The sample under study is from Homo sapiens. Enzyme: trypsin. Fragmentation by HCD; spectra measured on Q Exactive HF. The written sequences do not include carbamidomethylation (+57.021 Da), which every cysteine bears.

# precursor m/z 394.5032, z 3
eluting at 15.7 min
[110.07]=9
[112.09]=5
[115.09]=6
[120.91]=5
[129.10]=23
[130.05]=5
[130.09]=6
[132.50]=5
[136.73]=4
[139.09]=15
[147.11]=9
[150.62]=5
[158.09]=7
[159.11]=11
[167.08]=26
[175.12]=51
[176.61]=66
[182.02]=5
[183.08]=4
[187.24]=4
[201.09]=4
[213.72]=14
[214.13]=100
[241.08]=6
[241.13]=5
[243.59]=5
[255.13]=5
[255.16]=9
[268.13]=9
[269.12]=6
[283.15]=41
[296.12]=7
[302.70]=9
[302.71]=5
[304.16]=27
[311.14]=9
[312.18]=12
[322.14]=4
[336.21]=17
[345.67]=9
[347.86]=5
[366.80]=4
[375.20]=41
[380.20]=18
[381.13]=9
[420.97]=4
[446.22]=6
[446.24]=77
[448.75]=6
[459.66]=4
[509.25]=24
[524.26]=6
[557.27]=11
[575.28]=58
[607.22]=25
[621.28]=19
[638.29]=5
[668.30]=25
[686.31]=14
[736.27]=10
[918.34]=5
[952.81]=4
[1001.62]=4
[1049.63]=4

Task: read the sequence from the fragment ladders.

The precursor m/z of 394.5032 at charge 3+ translates to a neutral mass of 1180.488 Da.

y series from the C-terminal end, starting value H2O + H+ (19.018):
y1 175.12: +156.10 = R
y2 304.16: +129.04 = E
y3 375.20: +71.04 = A
y4 446.24: +71.04 = A
y5 575.28: +129.04 = E
What is left from the last y ion to MH+: 606.22 = a gap that this step does not resolve

b ladder, starting at 1.007 for a proton, read from the N-terminus:
b2 214.13: +213.12 = possibly G + R, or N + V (order not shown)
b3 381.13: +167.00 = S(+79.97)
b5 607.22: +226.09 = possibly E + P (order not shown)
b6 736.27: +129.05 = E

The steps fix [213.12 Da]S[Phospho][226.09 Da]EAAER, where a mass stands for residues that they leave open.

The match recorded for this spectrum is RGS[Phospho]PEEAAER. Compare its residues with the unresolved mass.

RG accounts for the 213.12 gap (calc. 213.123).
PE accounts for the 226.09 gap (calc. 226.095).
The peptide's calculated mass is 1180.487 Da.

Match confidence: very high, 99%
Ions assigned: 214.13 [b2], 446.24 [y4], 575.28 [y5], 175.12 [y1], 283.15 [b3-H3PO4], 375.20 [y3], 304.16 [y2], 607.22 [b5], 509.25 [b5-H3PO4], 380.20 [b4-H3PO4], 686.31 [y6-H2O], 557.27 [y5-H2O], 736.27 [b6], 381.13 [b3], 158.09 [y1-NH3], 638.29 [b6-H3PO4], 255.13 [b5-H3PO4(2+)], 112.09 [immonium R-NH3], 183.08 [internal-EA-H2O], 201.09 [internal-EA]